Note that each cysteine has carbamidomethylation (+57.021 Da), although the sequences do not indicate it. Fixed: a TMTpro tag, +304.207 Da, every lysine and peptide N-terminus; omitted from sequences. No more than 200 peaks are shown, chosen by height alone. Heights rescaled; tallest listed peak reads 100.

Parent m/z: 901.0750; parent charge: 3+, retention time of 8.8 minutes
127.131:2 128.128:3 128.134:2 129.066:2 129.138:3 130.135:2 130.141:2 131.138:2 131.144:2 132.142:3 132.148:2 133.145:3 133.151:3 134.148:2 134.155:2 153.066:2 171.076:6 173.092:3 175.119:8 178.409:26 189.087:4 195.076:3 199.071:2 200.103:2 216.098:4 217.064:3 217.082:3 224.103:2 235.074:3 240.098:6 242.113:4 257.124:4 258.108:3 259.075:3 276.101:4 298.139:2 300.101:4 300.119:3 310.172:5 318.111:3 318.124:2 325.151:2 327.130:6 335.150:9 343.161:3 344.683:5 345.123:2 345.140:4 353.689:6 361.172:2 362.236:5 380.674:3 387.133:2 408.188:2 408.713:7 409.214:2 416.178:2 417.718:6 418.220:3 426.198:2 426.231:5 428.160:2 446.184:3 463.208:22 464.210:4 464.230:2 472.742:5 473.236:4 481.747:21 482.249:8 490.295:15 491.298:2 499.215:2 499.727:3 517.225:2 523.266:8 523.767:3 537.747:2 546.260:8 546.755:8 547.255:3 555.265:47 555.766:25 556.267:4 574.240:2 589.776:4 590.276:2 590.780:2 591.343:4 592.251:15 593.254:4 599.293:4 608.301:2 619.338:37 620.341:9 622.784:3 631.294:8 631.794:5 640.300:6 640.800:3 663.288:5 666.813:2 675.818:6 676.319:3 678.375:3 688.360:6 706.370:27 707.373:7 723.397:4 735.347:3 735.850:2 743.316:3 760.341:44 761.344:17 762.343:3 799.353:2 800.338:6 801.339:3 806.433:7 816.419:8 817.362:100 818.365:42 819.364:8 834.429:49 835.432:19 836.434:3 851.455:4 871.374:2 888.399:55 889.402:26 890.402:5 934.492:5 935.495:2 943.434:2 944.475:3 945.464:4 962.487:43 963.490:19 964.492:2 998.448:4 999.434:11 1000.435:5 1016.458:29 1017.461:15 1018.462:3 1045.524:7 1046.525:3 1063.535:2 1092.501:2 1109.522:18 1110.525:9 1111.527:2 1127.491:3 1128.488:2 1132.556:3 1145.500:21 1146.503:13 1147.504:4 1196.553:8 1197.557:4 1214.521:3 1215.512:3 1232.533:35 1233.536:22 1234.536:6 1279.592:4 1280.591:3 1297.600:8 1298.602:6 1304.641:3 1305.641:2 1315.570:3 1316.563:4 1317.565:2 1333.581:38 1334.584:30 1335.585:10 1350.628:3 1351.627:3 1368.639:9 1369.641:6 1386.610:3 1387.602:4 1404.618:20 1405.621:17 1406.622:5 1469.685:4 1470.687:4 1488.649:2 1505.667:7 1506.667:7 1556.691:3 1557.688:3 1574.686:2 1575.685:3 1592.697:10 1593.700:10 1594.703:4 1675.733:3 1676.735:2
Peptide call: GQESQQM[Oxidation]STATSEQAGPAEQCR [99%]
Molecular formula: C99[13C]7H174N32[15N]2O44S2 | Calculated mass: 2700.2040 Da | Explained intensity: 79% | Bonds covered: 21 of 21 | Species: Homo sapiens | Observed mass: 2700.203 Da | Stretches of unproven order: none
Ion assignments:
m/z 817.362: y7
m/z 888.399: y8
m/z 834.429: b5
m/z 760.341: y6
m/z 962.487: b6
m/z 818.365: y7 13C
m/z 1333.581: y12
m/z 619.338: b3
m/z 1232.533: y11
m/z 1334.584: y12 13C
m/z 1016.458: y9
m/z 706.370: b4
m/z 889.402: y8 13C
m/z 463.208: y3
m/z 1233.536: y11 13C
m/z 1145.500: y10
m/z 1404.618: y13
m/z 835.432: b5 13C
m/z 963.490: b6 13C
m/z 1109.522: b7
m/z 1405.621: y13 13C
m/z 761.344: y6 13C
m/z 592.251: y4
m/z 490.295: b2
m/z 1017.461: y9 13C
m/z 1146.503: y10 13C
m/z 999.434: y9-NH3
m/z 1593.700: y15 13C
m/z 1335.585: y12 13C2
m/z 1592.697: y15
m/z 620.341: b3 13C
m/z 1368.639: b10
m/z 335.150: y2
m/z 1110.525: b7 13C
m/z 175.119: y1
m/z 816.419: b5-H2O
m/z 1297.600: b9
m/z 819.364: y7 13C2
m/z 1196.553: b8
m/z 1045.524: b7-CH4SO
m/z 1505.667: y14
m/z 1506.667: y14 13C
m/z 806.433: a5
m/z 707.373: b4 13C
m/z 240.098: QE-H2O internal
m/z 171.076: ST-H2O internal
m/z 1369.641: b10 13C
m/z 1234.536: y11 13C2
m/z 800.338: y7-NH3
m/z 327.130: QES-H2O internal
m/z 688.360: b4-H2O
m/z 1298.602: b9 13C
m/z 1406.622: y13 13C2
m/z 890.402: y8 13C2
m/z 1000.435: y9-NH3 13C
m/z 362.236: b1
m/z 663.288: y5
m/z 934.492: a6
m/z 1469.685: b11
m/z 345.140: QES internal
m/z 1594.703: y15 13C2
m/z 276.101: QM[Oxidation] internal
m/z 216.098: SQ internal
m/z 1316.563: y12-NH3
m/z 1279.592: b9-H2O
m/z 1470.687: b11 13C
m/z 593.254: y4 13C
m/z 257.124: QQ internal
m/z 1147.504: y10 13C2
m/z 1197.557: b8 13C
m/z 1387.602: y13-NH3
m/z 189.087: ST internal
m/z 464.210: y3 13C
m/z 945.464: b6-NH3
m/z 591.343: a3
m/z 1215.512: y11-NH3
m/z 743.316: y6-NH3
m/z 1046.525: b7-CH4SO 13C
m/z 235.074: M[Oxidation]S internal
m/z 380.674: y6++
m/z 258.108: QE internal
m/z 217.082: ES internal
m/z 1018.462: y9 13C2
m/z 1304.641: b10-CH4SO
m/z 1386.610: y13-H2O
m/z 944.475: b6-H2O
m/z 1351.627: b10-H2O 13C
m/z 217.064: M[Oxidation]S-H2O internal
m/z 1132.556: b8-CH4SO
m/z 1315.570: y12-H2O
m/z 1350.628: b10-H2O
m/z 762.343: y6 13C2
m/z 446.184: y3-NH3
m/z 1575.685: y15-H2O 13C
m/z 1280.591: b9-H2O 13C
m/z 1127.491: y10-H2O
m/z 132.142: reporter
m/z 1214.521: y11-H2O
m/z 499.727: y9-H2O++
m/z 678.375: a4
m/z 133.145: reporter
m/z 173.092: TA internal
m/z 836.434: b5 13C2
m/z 801.339: y7-NH3 13C
m/z 133.151: reporter
m/z 1675.733: y16-CH4SO
m/z 128.128: reporter
m/z 129.138: reporter
m/z 1092.501: b7-NH3
m/z 1128.488: y10-H2O 13C
m/z 1317.565: y12-NH3 13C
m/z 964.492: b6 13C2
m/z 128.134: reporter
m/z 134.148: reporter
m/z 871.374: y8-NH3
m/z 491.298: b2 13C
m/z 1111.527: b7 13C2
m/z 426.198: PAEQ internal
m/z 130.135: reporter
m/z 127.131: reporter
m/z 1574.686: y15-H2O
m/z 935.495: a6 13C
m/z 799.353: y7-H2O
m/z 131.144: reporter
m/z 574.240: y4-H2O
m/z 1676.735: y16-CH4SO 13C
m/z 131.138: reporter
m/z 298.139: PAE internal
m/z 200.103: QA internal
m/z 416.178: SEQA internal
m/z 132.148: reporter
m/z 134.155: reporter
m/z 130.141: reporter
m/z 1305.641: b10-CH4SO 13C
m/z 199.071: ES-H2O internal
m/z 1488.649: y14-NH3
m/z 129.066: AG internal
m/z 361.172: STAT internal
m/z 318.124: y2-NH3

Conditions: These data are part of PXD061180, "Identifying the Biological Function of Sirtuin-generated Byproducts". The specimen is from Homo sapiens. Sample conditions: strain: HCT116; material: cell lysate; extract: soluble fraction after 48-58 °C heat gradient; multiplexed treatments: water control, O-acetyl-ADP-ribose, ADP-ribose, nicotinamide, NAD, AMP (1 mM each). Proteins were proteolysed with trypsin. Data were collected with HCD fragmentation on Orbitrap Fusion Lumos.